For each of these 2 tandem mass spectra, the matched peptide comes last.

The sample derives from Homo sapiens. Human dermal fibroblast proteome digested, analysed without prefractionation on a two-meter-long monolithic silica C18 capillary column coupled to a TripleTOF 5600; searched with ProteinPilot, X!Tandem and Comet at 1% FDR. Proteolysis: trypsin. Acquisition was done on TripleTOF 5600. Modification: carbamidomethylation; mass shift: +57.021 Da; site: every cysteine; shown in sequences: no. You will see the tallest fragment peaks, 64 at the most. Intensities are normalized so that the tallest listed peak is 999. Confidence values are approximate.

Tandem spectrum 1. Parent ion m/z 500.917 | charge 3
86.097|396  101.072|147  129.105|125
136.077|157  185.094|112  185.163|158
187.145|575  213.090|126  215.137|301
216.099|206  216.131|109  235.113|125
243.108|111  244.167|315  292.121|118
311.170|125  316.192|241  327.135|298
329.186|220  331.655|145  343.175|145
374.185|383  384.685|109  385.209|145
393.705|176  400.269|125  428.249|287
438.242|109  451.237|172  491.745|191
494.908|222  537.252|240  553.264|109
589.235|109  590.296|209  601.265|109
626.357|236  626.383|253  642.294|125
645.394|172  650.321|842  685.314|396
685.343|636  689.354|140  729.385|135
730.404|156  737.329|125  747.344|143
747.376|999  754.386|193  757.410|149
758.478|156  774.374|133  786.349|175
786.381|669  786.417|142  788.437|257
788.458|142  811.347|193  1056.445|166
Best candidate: LSQVPDNPPDYQK
Confidence: 99%
Molecular formula: C66H101N17O23 | Bonds covered: 6 of 12 | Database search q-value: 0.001
Explained peaks:
86.097|396 [L/I immonium]  101.072|147 [Q immonium]  129.105|125 [y_1-H2O]
136.077|157 [Y immonium]  185.094|112 [?]  185.163|158 [?]
187.145|575 [?]  213.090|126 [?]  215.137|301 [?]
216.099|206 [?]  216.131|109 [?]  235.113|125 [?]
243.108|111 [?]  244.167|315 [?]  292.121|118 [?]
311.170|125 [b_3-H2O]  316.192|241 [?]  327.135|298 [int. PDN]
329.186|220 [b_3]  331.655|145 [?]  343.175|145 [?]
374.185|383 [y_6²⁺]  384.685|109 [?]  385.209|145 [?]
393.705|176 [?]  400.269|125 [?]  428.249|287 [b_4]
438.242|109 [y_3]  451.237|172 [?]  491.745|191 [?]
494.908|222 [prec-H2O³⁺]  537.252|240 [y_9²⁺]  553.264|109 [y_4]
589.235|109 [?]  590.296|209 [?]  601.265|109 [int. PPDYQ]
626.357|236 [?]  626.383|253 [?]  642.294|125 [y_11-NH3²⁺]
645.394|172 [?]  650.321|842 [y_5]  685.314|396 [y_12-H2O²⁺]
685.343|636 [?]  689.354|140 [?]  729.385|135 [?]
730.404|156 [?]  737.329|125 [?]  747.344|143 [?]
747.376|999 [y_6]  754.386|193 [b_7]  757.410|149 [?]
758.478|156 [?]  774.374|133 [?]  786.349|175 [?]
786.381|669 [?]  786.417|142 [?]  788.437|257 [?]
788.458|142 [?]  811.347|193 [?]  1056.445|166 [y_9-NH3]

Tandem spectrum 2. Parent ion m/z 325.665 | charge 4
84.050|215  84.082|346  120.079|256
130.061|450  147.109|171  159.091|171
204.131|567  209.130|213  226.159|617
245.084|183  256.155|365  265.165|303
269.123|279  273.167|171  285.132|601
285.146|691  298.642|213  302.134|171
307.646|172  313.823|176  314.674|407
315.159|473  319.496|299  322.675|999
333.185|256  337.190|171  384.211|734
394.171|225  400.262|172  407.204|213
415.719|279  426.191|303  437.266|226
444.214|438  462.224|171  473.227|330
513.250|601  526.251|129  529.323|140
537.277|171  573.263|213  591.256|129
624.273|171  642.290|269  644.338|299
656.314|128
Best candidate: KPEDWDERPK
Confidence: 95%
Molecular formula: C57H86N16O19 | Bonds covered: 6 of 9 | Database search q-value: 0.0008
Explained peaks:
84.050|215 [?]  84.082|346 [K-NH3 immonium]  120.079|256 [?]
130.061|450 [?]  147.109|171 [?]  159.091|171 [W immonium]
204.131|567 [?]  209.130|213 [b_2-NH3]  226.159|617 [b_2]
245.084|183 [?]  256.155|365 [y_4-H2O²⁺]  265.165|303 [y_4²⁺]
269.123|279 [?]  273.167|171 [?]  285.132|601 [?]
285.146|691 [?]  298.642|213 [?]  302.134|171 [?]
307.646|172 [?]  313.823|176 [?]  314.674|407 [?]
315.159|473 [?]  319.496|299 [?]  322.675|999 [y_5²⁺]
333.185|256 [?]  337.190|171 [b_3-H2O]  384.211|734 [?]
394.171|225 [?]  400.262|172 [y_3]  407.204|213 [y_6-NH3²⁺]
415.719|279 [y_6²⁺]  426.191|303 [?]  437.266|226 [?]
444.214|438 [?]  462.224|171 [?]  473.227|330 [y_7²⁺]
513.250|601 [?]  526.251|129 [?]  529.323|140 [y_4]
537.277|171 [?]  573.263|213 [?]  591.256|129 [?]
624.273|171 [?]  642.290|269 [?]  644.338|299 [y_5]
656.314|128 [b_5]